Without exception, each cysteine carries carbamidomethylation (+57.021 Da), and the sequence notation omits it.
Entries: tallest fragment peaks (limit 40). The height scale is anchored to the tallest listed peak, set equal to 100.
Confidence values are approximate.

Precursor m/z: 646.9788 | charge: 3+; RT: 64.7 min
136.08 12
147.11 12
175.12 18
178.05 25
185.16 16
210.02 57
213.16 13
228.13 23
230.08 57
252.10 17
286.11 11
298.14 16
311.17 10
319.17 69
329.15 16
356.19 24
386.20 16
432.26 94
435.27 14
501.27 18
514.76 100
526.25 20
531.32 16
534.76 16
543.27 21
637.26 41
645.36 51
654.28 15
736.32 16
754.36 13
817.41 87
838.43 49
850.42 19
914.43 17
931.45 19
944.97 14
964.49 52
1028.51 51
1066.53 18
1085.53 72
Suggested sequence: NGPEAANVTGPNGDNVIGSR
Conf.: very high, 99%
Modified residues: none; Formula: C78H127N27O31; Calculated monoisotopic mass: 1937.9191 Da; Error: -2.3 ppm; Protein: CSD domain-containing protein (cey-2, P91306); Position in protein: 126-145
Fragment ions:
| m/z | ion |
|---|---|
| 175.12 | y1 |
| 185.16 | internal VI-28 |
| 213.16 | internal VI |
| 230.08 | internal DN |
| 252.10 | b3-17 |
| 319.17 | y3 |
| 329.15 | internal DNV |
| 356.19 | internal AANV |
| 386.20 | internal ANVT |
| 432.26 | y4 |
| 514.76 | y10^2 |
| 531.32 | y5 |
| 534.76 | y11-17^2 |
| 543.27 | y11^2 |
| 637.26 | b7-17 |
| 645.36 | y6 |
| 654.28 | b7 |
| 736.32 | b8-17 |
| 817.41 | y8 |
| 914.43 | y9-17 |
| 931.45 | y9 |
| 1028.51 | y10 |
| 1085.53 | y11 |

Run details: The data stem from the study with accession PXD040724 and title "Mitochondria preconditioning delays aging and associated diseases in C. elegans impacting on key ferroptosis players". The sample material stems from Caenorhabditis elegans. Sample details: material: whole worms; extract: tryptic digest of worm lysate. The protease here was trypsin. The experiment used Q Exactive as its mass spectrometer.